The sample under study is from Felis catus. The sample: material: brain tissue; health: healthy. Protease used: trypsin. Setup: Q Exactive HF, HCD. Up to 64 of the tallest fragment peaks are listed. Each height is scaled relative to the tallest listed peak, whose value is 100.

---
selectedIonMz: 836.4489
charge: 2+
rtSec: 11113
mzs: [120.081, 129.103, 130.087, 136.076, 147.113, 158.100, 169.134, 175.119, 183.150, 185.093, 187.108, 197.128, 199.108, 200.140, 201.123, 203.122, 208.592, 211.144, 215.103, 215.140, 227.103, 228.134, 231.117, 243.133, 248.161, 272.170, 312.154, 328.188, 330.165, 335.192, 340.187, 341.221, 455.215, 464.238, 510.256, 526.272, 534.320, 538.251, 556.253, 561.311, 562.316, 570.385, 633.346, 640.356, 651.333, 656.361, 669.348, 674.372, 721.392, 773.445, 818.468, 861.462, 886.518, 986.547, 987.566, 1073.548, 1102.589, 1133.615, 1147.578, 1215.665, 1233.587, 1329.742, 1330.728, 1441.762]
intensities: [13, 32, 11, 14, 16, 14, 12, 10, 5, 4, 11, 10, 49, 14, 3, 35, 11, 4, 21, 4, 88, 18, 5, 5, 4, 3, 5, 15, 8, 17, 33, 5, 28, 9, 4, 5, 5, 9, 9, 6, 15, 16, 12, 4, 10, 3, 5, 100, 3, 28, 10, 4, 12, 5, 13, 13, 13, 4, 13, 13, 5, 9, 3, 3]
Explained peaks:
- y_1-H2O, 129.103
- y_1-NH3, 130.087
- y_1, 147.113
- a_2, 203.122
- b_2, 231.117
- y_2, 248.161
- int LDT-H2O, 312.154
- int LDT, 330.165
- y_3, 335.192
- int PEL, 340.187
- int PELD, 455.215
- y_4, 464.238
- y_6-H2O, 656.361
- int PELDTI, 669.348
- y_6, 674.372
- y_13++, 721.392
- y_7, 773.445
- y_8, 886.518
- y_9, 987.566
- y_10, 1102.589
- y_11, 1215.665
- y_13, 1441.762
Match: MVPELDTIVPLESTK
ID confidence: 99%
Runners-up: nothing close
Formula: C74H126N16O25S
Monoisotopic mass: 1670.8801 Da
Mass error: +1.9 ppm
Bond coverage: 11 of 14
Protein match: Propionyl-CoA carboxylase beta chain, mitochondrial (PCCB, A0ABI7ZH36)
Species: Felis catus
Observed mass: 1670.883 Da